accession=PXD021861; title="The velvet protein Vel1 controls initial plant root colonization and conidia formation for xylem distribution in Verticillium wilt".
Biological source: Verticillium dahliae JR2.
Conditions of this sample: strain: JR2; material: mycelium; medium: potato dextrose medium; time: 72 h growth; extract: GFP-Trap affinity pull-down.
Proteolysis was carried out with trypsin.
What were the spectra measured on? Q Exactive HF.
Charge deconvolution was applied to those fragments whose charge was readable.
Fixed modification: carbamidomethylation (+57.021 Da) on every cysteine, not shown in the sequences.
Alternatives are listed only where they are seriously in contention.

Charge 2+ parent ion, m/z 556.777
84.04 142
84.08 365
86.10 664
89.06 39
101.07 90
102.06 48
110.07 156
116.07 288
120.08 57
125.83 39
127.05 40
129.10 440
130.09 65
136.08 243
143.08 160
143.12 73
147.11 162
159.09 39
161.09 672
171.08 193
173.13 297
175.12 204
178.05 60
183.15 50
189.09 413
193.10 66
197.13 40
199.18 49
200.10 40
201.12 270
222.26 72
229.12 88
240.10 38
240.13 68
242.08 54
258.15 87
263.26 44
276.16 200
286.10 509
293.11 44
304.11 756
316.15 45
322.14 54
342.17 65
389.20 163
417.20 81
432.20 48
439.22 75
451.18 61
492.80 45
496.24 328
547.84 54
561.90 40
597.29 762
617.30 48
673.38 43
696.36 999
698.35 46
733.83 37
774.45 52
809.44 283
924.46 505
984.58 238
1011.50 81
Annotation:
| m/z | ion |
|---|---|
| 84.04 | imm(E-H2O) |
| 84.08 | imm(K-NH3) |
| 86.10 | imm(L/I) |
| 102.06 | imm(E) |
| 129.10 | y1-H2O |
| 130.09 | y1-NH3 |
| 136.08 | imm(Y) |
| 147.11 | y1 |
| 161.09 | a2 |
| 171.08 | b2-H2O |
| 173.13 | internal VT-CO |
| 189.09 | b2 |
| 201.12 | internal VT |
| 229.12 | internal DI |
| 258.15 | y2-H2O |
| 276.16 | y2 |
| 286.10 | b3-H2O |
| 293.11 | internal YE |
| 304.11 | b3 |
| 316.15 | internal SDI |
| 322.14 | internal TGY |
| 389.20 | a4 |
| 417.20 | b4 |
| 439.22 | y3 |
| 451.18 | internal TGYE |
| 496.24 | y4 |
| 597.29 | y5 |
| 696.36 | y6 |
| 809.44 | y7 |
| 924.46 | y8 |
| 1011.50 | y9 |
Best match: TSDIVTGYEK - 0.99
Modifications: none; Molecular formula: C48H77N11O19; Monoisotopic mass: 1111.5397 Da; Explained intensity: 79%